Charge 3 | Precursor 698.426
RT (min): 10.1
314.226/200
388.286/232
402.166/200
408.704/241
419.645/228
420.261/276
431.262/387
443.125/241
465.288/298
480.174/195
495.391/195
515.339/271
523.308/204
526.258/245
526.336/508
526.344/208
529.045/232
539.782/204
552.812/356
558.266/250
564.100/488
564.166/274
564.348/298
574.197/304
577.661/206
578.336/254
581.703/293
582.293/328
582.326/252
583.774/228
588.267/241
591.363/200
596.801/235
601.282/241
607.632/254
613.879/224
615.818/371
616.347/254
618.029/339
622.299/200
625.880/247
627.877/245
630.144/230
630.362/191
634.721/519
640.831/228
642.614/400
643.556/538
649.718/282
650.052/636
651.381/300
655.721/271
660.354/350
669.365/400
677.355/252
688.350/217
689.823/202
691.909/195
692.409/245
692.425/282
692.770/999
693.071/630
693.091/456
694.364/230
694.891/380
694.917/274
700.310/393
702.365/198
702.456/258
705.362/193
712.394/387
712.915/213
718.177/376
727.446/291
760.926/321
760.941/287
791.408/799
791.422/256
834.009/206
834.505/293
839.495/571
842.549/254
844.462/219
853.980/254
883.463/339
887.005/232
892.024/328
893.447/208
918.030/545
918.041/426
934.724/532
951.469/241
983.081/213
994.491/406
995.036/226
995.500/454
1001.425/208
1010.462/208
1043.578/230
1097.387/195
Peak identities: y3 +KIK at 388.29, y6 +EGK at 702.46, y7 +H at 839.50, y7++ at 420.26, y9++ +IV at 526.34, y18++ at 983.08, y18+++ at 655.72, b7 at 727.45, b11++ at 578.34, b12++ +V at 627.88, b14++ +HE at 760.93, b16-H2O++ at 844.46, precursor-H2O+++ at 692.41
Matches:
1) KGKDIKGVSEIVHEGKKIK (high)
Elemental formula: C93H165N27O27
Explained intensity: 13%
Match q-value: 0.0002
Protein match: Fatty acid-binding protein, liver (Fabp1, P12710)
Species: Mus musculus
Neutral mass: 2092.256 Da
Residues whose order the peaks leave open: G2-G7, V8-E10, G15-K16, K17-K19

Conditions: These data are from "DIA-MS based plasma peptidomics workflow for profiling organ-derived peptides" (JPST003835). Sample organism: Mus musculus. Sample details: material: liver; extract: endogenous peptide extract. The peptides went into the measurement without being digested by a protease. Spectra from timsTOF HT.